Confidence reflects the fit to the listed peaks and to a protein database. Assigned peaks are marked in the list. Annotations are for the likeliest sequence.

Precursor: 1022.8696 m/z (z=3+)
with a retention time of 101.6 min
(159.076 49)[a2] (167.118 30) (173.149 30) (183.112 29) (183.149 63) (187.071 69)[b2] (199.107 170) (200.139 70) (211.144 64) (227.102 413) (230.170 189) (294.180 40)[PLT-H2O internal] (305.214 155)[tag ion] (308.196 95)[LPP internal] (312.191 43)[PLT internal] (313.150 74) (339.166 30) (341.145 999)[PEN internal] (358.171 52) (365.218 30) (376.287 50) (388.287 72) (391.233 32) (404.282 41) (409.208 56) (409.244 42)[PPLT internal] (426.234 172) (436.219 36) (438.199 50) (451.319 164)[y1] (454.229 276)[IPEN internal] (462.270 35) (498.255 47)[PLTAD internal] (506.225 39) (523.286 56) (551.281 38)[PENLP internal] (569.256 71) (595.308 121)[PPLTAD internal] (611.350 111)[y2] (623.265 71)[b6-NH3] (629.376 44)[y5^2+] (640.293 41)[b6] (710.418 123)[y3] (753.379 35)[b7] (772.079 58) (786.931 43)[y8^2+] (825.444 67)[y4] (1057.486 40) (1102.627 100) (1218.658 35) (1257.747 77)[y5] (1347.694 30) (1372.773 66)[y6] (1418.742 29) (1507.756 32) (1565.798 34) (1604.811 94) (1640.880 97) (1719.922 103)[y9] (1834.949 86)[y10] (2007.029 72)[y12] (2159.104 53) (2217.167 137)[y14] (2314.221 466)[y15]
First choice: DAIPENLPPLTADFAEDK(+304.21)DVC(+57.02)K(+304.21)
Match confidence: 99%
Modified residues: a TMTpro tag on K18, carbamidomethylation on C21 and a TMTpro tag on K22
Formula: C123[13C]14H218N28[15N]4O44S
Calculated monoisotopic mass: 3065.5876 Da
Protein: Albumin (ALB, P02769)
Protein's organism: Bos taurus
Neutral mass: 3065.587 Da

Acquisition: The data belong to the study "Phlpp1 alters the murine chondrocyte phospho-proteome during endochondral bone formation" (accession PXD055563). This sample is of Mus musculus origin. The digest was prepared with trypsin. Acquisition was done on Orbitrap Fusion Lumos.